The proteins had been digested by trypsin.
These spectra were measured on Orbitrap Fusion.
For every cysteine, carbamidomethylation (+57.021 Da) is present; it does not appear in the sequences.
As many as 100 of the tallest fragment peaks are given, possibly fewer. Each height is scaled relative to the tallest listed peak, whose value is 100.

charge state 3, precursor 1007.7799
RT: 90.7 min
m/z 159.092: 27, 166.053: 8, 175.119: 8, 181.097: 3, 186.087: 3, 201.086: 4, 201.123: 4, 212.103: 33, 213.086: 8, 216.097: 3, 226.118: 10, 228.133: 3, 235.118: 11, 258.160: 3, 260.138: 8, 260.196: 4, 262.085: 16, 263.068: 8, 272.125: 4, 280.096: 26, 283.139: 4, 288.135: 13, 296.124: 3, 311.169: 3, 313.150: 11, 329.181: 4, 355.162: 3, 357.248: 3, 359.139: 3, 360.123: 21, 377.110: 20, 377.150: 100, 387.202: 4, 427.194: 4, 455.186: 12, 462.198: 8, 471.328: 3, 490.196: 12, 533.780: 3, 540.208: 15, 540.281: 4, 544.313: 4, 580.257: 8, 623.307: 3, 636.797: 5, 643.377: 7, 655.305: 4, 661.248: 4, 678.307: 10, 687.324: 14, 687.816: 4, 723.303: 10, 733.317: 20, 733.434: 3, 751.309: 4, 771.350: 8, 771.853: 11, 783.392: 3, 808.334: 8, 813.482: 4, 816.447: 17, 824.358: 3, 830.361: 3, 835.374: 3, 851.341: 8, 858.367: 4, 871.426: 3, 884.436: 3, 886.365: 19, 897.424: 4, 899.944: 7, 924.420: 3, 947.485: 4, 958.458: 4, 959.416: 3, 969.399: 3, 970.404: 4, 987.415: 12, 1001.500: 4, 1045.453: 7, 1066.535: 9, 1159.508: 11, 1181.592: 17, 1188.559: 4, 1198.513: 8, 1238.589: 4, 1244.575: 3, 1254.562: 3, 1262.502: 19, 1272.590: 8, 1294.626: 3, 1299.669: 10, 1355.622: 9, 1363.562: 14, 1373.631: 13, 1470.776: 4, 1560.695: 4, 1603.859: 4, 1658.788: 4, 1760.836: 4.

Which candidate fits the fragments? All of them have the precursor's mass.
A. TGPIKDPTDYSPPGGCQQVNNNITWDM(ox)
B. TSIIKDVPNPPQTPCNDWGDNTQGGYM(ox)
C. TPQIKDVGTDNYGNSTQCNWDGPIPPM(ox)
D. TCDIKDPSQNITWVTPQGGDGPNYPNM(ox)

Which one? D, TCDIKDPSQNITWVTPQGGDGPNYPNM(ox).

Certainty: 99%
Peak identities:
166.05: y1+ +M(ox)
280.10: y2+ +N
377.15: y3+ +P
540.21: y4+ +Y
751.31: y6+ +PN
808.33: y7+ +G
1262.50: y12+
1363.56: y13+ +T
262.09: b2+ +TC
377.11: b3+ +D
490.20: b4+ +I
733.32: b6+ +KD
830.36: b7+ +P
1045.45: b9+ +SQ
1159.51: b10+ +N
580.26: b10++
1272.59: b11+ +I
636.80: b11++
1373.63: b12+ +T
687.32: b12++
1658.79: b14+ +WV
216.10: y2-CH4SO+
263.07: y2-NH3+
313.15: y3-CH4SO+
359.14: y3-H2O+
360.12: y3-NH3+
1198.51: y12-CH4SO+
1254.56: b11-H2O+
1355.62: b12-H2O+
678.31: b12-H2O++
771.35: b13-H2O++
771.85: b13-NH3++
871.43: b15-H2O++
462.20: a4+
186.09: int(QG)
201.12: int(VT)
212.10: int(PN)
213.09: int(DP)
226.12: int(PQ)
228.13: int(NI)
260.14: int(TW-CO)
283.14: int(PQG)
288.14: int(TW)
311.17: int(NIT-H2O)
329.18: int(NIT)
387.20: int(TWV)
427.19: int(PSQN)
455.19: int(PQGGD)
540.28: int(PSQNI)
159.09: imm W